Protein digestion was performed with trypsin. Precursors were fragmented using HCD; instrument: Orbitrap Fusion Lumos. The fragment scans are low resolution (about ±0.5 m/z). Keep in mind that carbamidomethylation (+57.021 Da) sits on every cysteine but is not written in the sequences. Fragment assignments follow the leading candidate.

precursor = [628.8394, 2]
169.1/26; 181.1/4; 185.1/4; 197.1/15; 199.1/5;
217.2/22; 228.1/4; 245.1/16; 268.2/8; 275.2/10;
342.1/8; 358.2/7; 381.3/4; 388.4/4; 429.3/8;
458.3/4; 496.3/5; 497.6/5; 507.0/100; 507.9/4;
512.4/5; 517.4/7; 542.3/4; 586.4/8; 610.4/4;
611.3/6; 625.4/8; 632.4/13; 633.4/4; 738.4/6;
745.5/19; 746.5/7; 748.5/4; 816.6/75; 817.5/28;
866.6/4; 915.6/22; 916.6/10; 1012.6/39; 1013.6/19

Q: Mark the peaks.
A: y2 +KK 275.2, y3 +I 388.4, y4 +E 517.4, y5 +D 632.4, y6 +I 745.5, y7 +A 816.6, y8 +V 915.6, y8++ 458.3, y9 +P 1012.6, y9++ 507.0, b2 +DE 245.1, b3 +P 342.1, b5 +VA 512.4, b6 +I 625.4, b2-NH3 228.1, a2 217.2, y5 M+1 633.4, y6 M+1 746.5, y7 M+1 817.5, y8 M+1 916.6, y9 M+1 1013.6

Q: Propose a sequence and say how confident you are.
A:
1) DEPVAIDEIKK 0.99

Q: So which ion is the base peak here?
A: m/z 507.0 = y9++; the last 9 residues (PVAIDEIKK), charge 2+.

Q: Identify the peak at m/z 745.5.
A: m/z 745.5 = y6; the last 6 residues (IDEIKK), charge 1+.

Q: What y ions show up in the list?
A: y2, y3, y4, y5, y6, y7, y8 and y9.

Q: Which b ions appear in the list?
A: b2, b3, b5 and b6.